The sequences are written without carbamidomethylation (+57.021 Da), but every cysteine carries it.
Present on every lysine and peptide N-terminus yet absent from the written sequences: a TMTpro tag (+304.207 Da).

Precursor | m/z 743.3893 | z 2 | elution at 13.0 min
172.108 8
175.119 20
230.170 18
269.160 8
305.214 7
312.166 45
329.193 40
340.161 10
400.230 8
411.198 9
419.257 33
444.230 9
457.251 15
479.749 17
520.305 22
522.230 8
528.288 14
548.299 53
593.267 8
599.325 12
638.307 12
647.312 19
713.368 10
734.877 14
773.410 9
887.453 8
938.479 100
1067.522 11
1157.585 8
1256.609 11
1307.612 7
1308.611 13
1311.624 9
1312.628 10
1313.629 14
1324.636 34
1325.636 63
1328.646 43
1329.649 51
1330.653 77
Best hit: NEPQNAAGAPGR (99%)
Error: -1.1 ppm
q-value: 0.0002
Residues the ladder does not order: P3-Q4, P10-G11
Peak assignments: 175.119 [y(1)] | 329.193 [y(3)] | 400.230 [y(4)] | 457.251 [y(5)] | 528.288 [y(6)] | 599.325 [y(7)] | 713.368 [y(8)] | 938.479 [y(10)] | 1067.522 [y(11)] | 419.257 [b(1)] | 548.299 [b(2)] | 773.410 [b(4)] | 887.453 [b(5)] | 1157.585 [b(9)] | 312.166 [y(3)-NH3] | 520.305 [a(2)] | 734.877 [precursor-NH3++] | 340.161 [int. PQN] | 411.198 [int. PQNA] | 305.214 [tag ion]

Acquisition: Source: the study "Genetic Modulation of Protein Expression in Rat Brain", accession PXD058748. Sample origin: Rattus norvegicus. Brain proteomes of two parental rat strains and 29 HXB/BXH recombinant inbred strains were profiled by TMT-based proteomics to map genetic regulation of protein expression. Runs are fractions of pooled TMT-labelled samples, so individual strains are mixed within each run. Recorded for this sample: material: whole brain. Peptides were produced with trypsin as the protease. Spectra were acquired by HCD fragmentation; the instrument was Orbitrap Fusion.